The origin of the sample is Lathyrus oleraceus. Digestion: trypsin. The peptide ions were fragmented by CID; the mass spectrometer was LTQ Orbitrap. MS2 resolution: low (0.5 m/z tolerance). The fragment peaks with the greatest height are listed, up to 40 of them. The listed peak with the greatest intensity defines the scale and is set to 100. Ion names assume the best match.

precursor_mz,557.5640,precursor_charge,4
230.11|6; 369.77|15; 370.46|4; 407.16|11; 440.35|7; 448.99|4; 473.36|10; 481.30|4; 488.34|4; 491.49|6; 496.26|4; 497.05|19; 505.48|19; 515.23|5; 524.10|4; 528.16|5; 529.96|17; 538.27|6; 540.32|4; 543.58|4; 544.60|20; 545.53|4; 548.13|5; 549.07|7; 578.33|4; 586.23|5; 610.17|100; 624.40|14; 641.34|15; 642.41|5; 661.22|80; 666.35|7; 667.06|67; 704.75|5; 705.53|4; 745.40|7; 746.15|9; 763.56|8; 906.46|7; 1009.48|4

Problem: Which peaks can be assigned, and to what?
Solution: y4 473.36, y6 +PA 641.34, y7++ +P 369.77, y9 +PA 906.46, y12++ +PSK 610.17, y12+++ 407.16, y13++ +L 666.35, b2 +TQ 230.11, b9 1009.48, b9++ 505.48, b12++ +PSK 661.22, b14++ +PA 745.40, b15+++ +P 529.96, y5 or b10-H2O++ 544.60, y6-NH3 or y18+++ 624.40, y6 13C 642.41

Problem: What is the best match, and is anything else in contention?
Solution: TQQNKPAQLPSKPAPPAQAVR
Confidence: 99%

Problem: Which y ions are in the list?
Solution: y4, y6, y7, y9, y12 and y13.